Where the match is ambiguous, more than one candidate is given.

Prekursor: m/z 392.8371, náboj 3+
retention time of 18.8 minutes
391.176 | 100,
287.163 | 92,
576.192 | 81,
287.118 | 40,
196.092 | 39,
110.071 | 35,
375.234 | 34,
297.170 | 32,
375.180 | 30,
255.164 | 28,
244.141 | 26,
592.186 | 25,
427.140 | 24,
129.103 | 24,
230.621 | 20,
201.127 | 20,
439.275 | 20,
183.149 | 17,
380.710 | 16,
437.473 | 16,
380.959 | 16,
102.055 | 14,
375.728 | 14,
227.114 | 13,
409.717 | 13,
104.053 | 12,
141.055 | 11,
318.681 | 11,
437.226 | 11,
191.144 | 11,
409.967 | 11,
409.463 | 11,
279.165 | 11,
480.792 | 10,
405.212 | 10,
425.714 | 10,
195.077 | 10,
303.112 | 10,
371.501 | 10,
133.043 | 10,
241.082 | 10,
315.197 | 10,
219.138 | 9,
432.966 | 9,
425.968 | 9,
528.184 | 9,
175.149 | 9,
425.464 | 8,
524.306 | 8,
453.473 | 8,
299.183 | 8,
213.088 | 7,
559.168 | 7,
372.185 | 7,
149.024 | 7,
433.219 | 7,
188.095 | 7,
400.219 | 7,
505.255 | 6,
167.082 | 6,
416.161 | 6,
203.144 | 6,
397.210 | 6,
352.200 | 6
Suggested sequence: SRM[Oxidation]PIC[Carbamidomethyl]EHM
Probability: 99%
Elemental formula: C46H77N15O15S3; Precursor mass error: +0.8 ppm; Explained intensity: 36%; Bonds covered: 5 of 8; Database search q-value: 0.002; Protein: Serine protease inhibitor Kazal-type 4 (SPINK4, O60575); Location: 32-40; Order not fixed by the main ion series: S1-R2, P4-I5, H8-M9
Fragment assignments: immonium E at 102.055 | immonium M at 104.053 | immonium H at 110.071 | immonium C(cam) at 133.043 | b3(2+) at 196.092 | b2-NH3 at 227.114 | b2 at 244.141 | y2 at 287.118 | b3 at 391.176 | y3 at 416.161 | int(C[Carbamidomethyl]EH) at 427.140 | y4 at 576.192

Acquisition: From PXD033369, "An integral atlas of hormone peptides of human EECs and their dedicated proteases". Species: Homo sapiens. Sample conditions: genotype: wild type. The peptides were measured without protease digestion. Acquired on Orbitrap Exploris 480.